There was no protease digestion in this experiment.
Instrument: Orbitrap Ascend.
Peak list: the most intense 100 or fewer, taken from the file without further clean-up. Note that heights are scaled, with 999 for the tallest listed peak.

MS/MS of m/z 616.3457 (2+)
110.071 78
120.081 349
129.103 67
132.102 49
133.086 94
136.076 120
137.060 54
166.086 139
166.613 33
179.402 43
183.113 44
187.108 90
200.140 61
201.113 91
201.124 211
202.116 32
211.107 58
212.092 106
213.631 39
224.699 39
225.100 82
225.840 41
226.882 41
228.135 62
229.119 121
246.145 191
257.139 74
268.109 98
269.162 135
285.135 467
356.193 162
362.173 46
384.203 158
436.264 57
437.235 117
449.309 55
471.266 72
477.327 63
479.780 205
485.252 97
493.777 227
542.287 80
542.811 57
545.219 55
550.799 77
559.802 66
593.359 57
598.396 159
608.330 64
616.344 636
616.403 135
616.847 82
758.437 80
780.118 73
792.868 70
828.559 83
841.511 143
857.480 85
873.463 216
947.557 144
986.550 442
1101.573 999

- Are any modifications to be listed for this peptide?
  No, nothing to report.

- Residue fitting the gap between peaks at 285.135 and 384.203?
  Between the peaks lies a gap of 99.068, matching valine (V), for which the residue mass is 99.068.

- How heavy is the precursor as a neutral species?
  Result 1230.677 Da; calc: (m/z − 1.00728) × 2.

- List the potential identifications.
    FHVKVFDINL	99%

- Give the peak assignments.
  parent²⁺ = 616.34; b2 = 285.14; b8 = 986.55; imm F = 120.08; b8²⁺ = 493.78; b7 = 873.46; y2 = 246.15; b3 = 384.20; y8 = 947.56; y2-NH3 = 229.12; b7²⁺ = 437.24; parent²⁺ isotope = 616.85; b6 = 758.44; b9-NH3²⁺ = 542.29; imm H = 110.07; b9²⁺ = 550.80; a2 = 257.14; y2-H2O = 228.14; y9²⁺ = 542.81; b5-H2O = 593.36; y1 = 132.10; int(VFD) = 362.17

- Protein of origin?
  Myeloid cell nuclear differentiation antigen (MNDA, P41218), residues 247 to 256.

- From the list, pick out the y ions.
  y1, y2, y8 and y9.

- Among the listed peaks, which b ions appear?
  b2, b3, b6, b7, b8 and b9.

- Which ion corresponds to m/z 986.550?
  The signal at m/z 986.550 corresponds to b8, namely the first 8 residues (FHVKVFDI), charge 1+.